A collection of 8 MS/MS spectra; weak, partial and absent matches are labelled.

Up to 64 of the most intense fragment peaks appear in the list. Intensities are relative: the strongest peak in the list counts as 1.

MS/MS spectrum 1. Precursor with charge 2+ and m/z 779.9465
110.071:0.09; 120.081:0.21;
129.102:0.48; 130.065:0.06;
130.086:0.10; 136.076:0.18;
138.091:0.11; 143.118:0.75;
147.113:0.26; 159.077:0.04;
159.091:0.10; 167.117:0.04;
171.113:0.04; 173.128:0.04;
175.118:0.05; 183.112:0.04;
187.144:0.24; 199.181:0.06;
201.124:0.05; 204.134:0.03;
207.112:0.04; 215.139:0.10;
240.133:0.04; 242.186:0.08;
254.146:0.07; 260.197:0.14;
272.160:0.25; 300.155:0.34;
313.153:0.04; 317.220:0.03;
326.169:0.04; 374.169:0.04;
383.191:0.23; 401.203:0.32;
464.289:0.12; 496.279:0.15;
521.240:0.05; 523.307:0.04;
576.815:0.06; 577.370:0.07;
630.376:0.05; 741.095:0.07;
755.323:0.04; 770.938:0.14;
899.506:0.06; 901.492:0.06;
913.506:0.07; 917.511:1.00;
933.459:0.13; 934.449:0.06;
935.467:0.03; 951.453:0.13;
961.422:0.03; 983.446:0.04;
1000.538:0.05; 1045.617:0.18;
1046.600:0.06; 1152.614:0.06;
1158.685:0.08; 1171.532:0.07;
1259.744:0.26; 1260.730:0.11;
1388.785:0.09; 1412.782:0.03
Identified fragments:
ion	m/z
immonium F	120.081
y1-H2O	129.102
y1-NH3	130.086
a1	143.118
y1	147.113
b1	171.113
internal TL-CO	187.144
internal TL	215.139
y2-H2O	242.186
y2	260.197
a2	272.160
b2	300.155
b3-H2O	383.191
b3	401.203
y4	464.289
b4-H2O	496.279
y9²⁺	523.307
b10²⁺	576.815
y5	577.370
y11²⁺	630.376
p-H2O²⁺	770.938
y8-H2O	899.506
y8	917.511
y9	1045.617
b10	1152.614
y10	1158.685
y11	1259.744
y11 iso1	1260.730
y12	1388.785
b12	1412.782
ID: [Carbamidomethyl]-IETLKPNEIGFLK - 80%; or IE[Carbamidomethyl]TLKPNEIGFLK - 5%

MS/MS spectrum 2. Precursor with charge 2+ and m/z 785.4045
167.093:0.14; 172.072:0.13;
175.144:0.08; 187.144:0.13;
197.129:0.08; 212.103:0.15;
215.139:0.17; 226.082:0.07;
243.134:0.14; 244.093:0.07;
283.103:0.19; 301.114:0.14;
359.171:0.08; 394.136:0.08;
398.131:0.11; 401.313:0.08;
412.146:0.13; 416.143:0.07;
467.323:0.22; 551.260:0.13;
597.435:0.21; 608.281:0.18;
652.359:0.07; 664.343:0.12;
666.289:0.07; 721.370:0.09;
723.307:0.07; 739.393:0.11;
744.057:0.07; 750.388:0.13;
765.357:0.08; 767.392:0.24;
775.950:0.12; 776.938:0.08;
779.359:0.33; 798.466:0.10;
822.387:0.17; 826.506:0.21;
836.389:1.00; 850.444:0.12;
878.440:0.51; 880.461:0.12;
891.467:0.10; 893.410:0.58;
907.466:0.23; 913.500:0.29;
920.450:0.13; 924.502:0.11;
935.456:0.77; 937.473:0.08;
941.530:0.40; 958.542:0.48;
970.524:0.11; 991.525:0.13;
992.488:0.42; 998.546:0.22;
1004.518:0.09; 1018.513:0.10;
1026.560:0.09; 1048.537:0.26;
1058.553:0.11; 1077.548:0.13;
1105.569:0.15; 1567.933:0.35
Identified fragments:
ion	m/z
y13²⁺	721.370
y8	850.444
b8	878.440
b9	991.525
ID: QVHAHFASLTTTTK[Formyl] - 40%

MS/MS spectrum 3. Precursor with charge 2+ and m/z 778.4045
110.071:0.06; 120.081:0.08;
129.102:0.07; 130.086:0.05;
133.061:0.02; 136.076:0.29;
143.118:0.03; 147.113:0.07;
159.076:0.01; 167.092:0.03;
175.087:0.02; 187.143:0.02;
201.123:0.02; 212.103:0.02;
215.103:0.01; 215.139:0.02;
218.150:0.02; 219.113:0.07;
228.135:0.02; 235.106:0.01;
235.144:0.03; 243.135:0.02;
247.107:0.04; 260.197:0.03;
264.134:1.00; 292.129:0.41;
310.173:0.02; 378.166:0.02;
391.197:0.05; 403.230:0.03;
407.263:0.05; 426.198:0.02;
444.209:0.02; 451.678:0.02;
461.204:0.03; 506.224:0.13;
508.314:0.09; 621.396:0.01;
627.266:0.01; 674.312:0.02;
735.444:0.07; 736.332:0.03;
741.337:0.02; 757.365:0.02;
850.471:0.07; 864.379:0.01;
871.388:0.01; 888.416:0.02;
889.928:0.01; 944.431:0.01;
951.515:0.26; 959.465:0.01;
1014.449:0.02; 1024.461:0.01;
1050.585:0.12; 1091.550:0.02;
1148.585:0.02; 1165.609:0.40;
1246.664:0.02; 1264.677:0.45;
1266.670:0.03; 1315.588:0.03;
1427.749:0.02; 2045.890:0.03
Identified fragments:
ion	m/z
immonium F	120.081
y1-H2O	129.102
y1-NH3	130.086
immonium Y	136.076
y1	147.113
internal LT-CO	187.143
internal VT	201.123
internal VD	215.103
internal LT	215.139
internal NL	228.135
y2	260.197
a2	264.134
b2	292.129
internal YVD	378.166
b3	391.197
y3	407.263
internal TDNL	444.209
b4	506.224
y4	508.314
y5	621.396
y6	735.444
y7	850.471
y8	951.515
y9	1050.585
y10-NH3	1148.585
y10	1165.609
y11-H2O	1246.664
y11	1264.677
y12	1427.749
ID: [Carbamidomethyl]-AYVDVTDNLTFLK - 75%

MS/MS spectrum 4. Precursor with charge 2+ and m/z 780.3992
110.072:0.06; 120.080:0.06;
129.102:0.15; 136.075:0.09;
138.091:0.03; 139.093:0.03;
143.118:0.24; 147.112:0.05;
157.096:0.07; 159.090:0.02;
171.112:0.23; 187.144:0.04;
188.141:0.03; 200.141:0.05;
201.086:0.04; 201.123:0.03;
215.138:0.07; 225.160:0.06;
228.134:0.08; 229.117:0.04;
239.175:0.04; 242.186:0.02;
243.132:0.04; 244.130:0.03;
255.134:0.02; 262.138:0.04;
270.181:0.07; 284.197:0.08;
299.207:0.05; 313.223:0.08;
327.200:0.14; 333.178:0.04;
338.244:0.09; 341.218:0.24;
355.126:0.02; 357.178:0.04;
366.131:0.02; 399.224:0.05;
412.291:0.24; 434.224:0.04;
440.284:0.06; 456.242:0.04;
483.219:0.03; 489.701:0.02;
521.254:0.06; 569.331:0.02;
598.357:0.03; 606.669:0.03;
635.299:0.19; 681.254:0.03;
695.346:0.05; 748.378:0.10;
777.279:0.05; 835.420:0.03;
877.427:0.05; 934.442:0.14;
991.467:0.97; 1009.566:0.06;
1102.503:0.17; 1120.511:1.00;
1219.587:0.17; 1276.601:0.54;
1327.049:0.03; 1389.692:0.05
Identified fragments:
ion	m/z
y1-H2O	129.102
a2	143.118
y1	147.112
internal GV	157.096
b2	171.112
internal LN-CO	200.141
internal VE-CO	201.123
internal EL-CO	215.138
internal LN	228.134
internal VE	229.117
internal EL	243.132
y2-H2O	244.130
y2	262.138
internal LGV	270.181
b3	284.197
a4	313.223
y3	333.178
b4	341.218
internal ELN	357.178
internal LGVE	399.224
a5	412.291
y4	434.224
b5	440.284
y5	521.254
b6	569.331
y6	635.299
y14²⁺	695.346
y7	748.378
y8	877.427
y9	934.442
y10	991.467
y11-H2O	1102.503
y11	1120.511
y12	1219.587
y13	1276.601
y14	1389.692
ID: GILGVEGGELNSTAS[Formyl]K - 90%
Calculated monoisotopic mass: 1558.7839 Da
Precursor mass error: -0.0 ppm

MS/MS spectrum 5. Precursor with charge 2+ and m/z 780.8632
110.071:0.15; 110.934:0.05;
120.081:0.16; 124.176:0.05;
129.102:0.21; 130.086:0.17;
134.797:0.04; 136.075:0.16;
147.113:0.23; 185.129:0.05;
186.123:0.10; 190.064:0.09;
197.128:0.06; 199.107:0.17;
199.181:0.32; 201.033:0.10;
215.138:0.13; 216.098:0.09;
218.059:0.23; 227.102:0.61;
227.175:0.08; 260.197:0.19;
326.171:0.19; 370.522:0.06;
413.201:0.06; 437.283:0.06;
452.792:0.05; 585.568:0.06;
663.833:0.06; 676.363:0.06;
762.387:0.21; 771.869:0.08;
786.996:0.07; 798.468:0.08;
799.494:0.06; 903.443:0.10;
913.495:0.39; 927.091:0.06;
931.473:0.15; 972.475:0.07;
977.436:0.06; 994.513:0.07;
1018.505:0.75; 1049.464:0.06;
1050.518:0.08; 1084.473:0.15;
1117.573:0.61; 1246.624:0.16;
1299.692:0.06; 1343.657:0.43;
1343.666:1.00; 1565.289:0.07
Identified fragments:
ion	m/z
y1-H2O	129.102
y1-NH3	130.086
y1	147.113
internal AL	185.129
a2	190.064
internal PE-CO	199.107
b2	218.059
internal PE	227.102
y2	260.197
internal PEV	326.171
internal PEVS	413.201
y8	931.473
y9	1018.505
y10	1117.573
y11	1246.624
y12	1343.666
ID: GC[Carbamidomethyl]PEVSS[Formyl]QALEDLK - 75%; or GC[Carbamidomethyl]PEVS[Formyl]SQALEDLK - 5%

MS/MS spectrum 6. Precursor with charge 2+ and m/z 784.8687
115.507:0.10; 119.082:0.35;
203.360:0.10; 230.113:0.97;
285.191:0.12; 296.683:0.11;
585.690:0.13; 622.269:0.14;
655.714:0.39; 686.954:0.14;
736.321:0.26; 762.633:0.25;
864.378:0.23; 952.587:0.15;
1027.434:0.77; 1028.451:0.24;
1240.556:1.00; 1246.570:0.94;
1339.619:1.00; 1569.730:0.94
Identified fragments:
ion	m/z
b2	230.113
y7	736.321
y8	864.378
y9	1027.434
y9 iso1	1028.451
y12	1240.556
y13	1339.619
ID: TQVGGVYQNSS[Formyl]STGR - 10%; or TQVGGVYQNSSS[Formyl]TGR - 10%; or TQVGGVYQNS[Formyl]SSTGR - 10%; or TQVGGVYQNSSST[Formyl]GR - 5%

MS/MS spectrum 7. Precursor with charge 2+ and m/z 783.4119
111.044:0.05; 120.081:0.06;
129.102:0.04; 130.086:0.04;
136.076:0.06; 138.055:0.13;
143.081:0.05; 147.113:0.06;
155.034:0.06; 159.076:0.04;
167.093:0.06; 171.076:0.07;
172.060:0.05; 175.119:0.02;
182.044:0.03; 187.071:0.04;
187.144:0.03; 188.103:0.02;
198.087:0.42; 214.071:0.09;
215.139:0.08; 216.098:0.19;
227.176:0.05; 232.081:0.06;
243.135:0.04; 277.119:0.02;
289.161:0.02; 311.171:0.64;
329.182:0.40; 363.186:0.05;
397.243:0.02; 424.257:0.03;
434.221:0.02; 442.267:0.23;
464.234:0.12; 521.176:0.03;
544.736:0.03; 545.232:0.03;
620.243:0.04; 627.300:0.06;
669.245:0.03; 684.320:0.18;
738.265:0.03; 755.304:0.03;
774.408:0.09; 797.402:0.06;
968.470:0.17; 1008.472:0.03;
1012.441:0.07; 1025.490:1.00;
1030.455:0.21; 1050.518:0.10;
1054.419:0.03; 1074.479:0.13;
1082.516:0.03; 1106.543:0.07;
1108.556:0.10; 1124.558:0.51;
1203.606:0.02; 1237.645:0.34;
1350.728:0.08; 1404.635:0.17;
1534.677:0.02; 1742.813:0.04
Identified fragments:
ion	m/z
y1-H2O	129.102
y1-NH3	130.086
immonium Y	136.076
y1	147.113
internal TI-CO	187.144
a2	188.103
b2-H2O	198.087
internal TI	215.139
b2	216.098
internal IL	227.176
b3-H2O	311.171
b3	329.182
y3	363.186
b4-H2O	424.257
b4	442.267
y4	464.234
y5	627.300
y6	684.320
p-H2O²⁺	774.408
y7	797.402
y9	968.470
y10-NH3	1008.472
y10	1025.490
y11-H2O	1106.543
y11	1124.558
y12	1237.645
y13	1350.728
ID: [Carbamidomethyl]-GTILVGGNIGYTSEK - 70%

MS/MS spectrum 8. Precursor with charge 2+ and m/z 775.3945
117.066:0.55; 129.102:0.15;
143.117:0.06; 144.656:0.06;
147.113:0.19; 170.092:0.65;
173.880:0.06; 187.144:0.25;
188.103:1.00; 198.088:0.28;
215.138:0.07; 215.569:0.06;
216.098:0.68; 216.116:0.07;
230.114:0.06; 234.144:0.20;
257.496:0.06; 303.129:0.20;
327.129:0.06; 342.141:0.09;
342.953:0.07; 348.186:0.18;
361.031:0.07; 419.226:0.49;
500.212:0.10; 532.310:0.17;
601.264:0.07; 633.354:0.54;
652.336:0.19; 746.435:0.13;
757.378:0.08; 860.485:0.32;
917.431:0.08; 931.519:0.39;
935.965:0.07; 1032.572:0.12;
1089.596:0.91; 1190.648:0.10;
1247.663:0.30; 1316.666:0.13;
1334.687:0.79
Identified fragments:
ion	m/z
a1	117.066
y1-H2O	129.102
y1	147.113
internal LT-CO	187.144
a2	188.103
b2-H2O	198.088
internal LT	215.138
b2	216.098
internal GTA	230.114
y2	234.144
b3	303.129
b4-H2O	342.141
y3	348.186
y4	419.226
b6-H2O	500.212
y5	532.310
b7-H2O	601.264
y6	633.354
y7	746.435
y8	860.485
b10	917.431
y9	931.519
y10	1032.572
y11	1089.596
y12	1190.648
y13	1247.663
b14	1316.666
y14	1334.687
ID: [Carbamidomethyl]-SASGTGTANLTIANSK - 60%

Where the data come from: This one is from Flavobacterium johnsoniae. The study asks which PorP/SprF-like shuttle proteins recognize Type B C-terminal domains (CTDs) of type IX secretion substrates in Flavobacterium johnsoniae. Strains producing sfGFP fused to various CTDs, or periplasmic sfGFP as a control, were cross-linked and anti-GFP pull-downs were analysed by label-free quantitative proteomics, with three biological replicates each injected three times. Experimental condition: strain: CJ1827 (streptomycin-resistant derivative of ATCC 17061); material: cell lysate; medium: Casitone Yeast Extract (CYE); extract: anti-GFP co-immunoprecipitation after DSSO cross-linking. The enzyme used for digestion was trypsin. Recorded on Q Exactive Plus. Fragment peaks have been charge-reduced to 1+ wherever their charge could be determined.